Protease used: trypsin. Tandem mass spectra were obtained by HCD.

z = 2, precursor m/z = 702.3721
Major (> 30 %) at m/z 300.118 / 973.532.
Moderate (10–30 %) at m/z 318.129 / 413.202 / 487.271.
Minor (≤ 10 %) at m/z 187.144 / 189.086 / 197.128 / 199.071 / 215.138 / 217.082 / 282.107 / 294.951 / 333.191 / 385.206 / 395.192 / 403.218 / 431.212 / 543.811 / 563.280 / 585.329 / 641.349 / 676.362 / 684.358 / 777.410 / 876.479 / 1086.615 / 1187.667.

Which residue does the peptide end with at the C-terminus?
Lysine, K.

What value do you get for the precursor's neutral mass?
The value is 1402.730 Da, the product of (m/z − 1.00728) and 2.

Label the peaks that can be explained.
333.19	y2
563.28	y4
676.36	y5
777.41	y6
876.48	y7
973.53	y8
487.27	y8(2+)
1086.62	y9
543.81	y9(2+)
1187.67	y10
217.08	b2
318.13	b3
431.21	b4
585.33	y10-H2O(2+)
199.07	b2-H2O
300.12	b3-H2O
413.20	b4-H2O
189.09	a2
403.22	a4
187.14	int. TL-CO
197.13	int. PV
215.14	int. TL
641.35	int. PVTLTE

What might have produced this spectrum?
1. DTTLPVTLTEWK: 99%

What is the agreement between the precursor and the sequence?
We calculate m/z 702.3745, so the error is -3.4 ppm.

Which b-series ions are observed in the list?
b2, b3 and b4.

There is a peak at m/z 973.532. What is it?
The identity of the m/z 973.532 peak is y8: the last 8 residues (PVTLTEWK), charge 1+.